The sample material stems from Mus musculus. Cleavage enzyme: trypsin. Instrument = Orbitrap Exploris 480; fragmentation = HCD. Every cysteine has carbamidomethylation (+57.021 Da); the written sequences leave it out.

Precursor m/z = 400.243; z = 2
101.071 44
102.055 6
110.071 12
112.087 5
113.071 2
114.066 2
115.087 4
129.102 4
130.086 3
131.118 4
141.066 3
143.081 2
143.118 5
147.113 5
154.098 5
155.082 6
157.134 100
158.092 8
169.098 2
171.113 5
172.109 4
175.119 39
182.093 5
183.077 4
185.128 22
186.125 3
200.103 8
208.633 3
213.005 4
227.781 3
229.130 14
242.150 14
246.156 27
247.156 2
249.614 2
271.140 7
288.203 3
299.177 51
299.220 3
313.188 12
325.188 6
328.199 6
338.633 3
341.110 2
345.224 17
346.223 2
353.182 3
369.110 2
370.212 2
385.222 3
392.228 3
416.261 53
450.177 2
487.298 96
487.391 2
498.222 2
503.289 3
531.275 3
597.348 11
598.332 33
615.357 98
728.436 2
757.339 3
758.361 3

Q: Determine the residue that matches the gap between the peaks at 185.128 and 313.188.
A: Peak-to-peak difference 128.060; matches glutamine (Q), residue mass 128.059.

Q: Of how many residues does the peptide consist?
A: Length: 8 residues.

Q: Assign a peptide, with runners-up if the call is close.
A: ALQAAVAR (prob. 0.99)

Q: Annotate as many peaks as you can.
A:
157.134 a2
615.357 y6
487.298 y5
416.261 y4
101.071 Imm-Q
175.119 y1
598.332 y6-NH3
246.156 y2
185.128 b2
345.224 y3
229.130 y2-NH3
242.150 internal LQ
313.188 b3
158.092 y1-NH3
200.103 internal QA
271.140 internal QAA
328.199 y3-NH3
143.118 internal AV-CO
171.113 internal AV
112.087 Imm-R-NH3
115.087 internal AA-CO
172.109 internal QA-CO
208.633 y4 2+
143.081 internal AA
728.436 y7

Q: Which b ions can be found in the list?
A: b2 and b3.

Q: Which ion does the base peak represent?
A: m/z 157.134 represents a2, namely the first 2 residues (AL), charge 1+, minus CO.

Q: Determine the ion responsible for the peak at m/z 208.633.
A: Peak m/z 208.633 -> y4 2+: the last 4 residues (AVAR), charge 2+.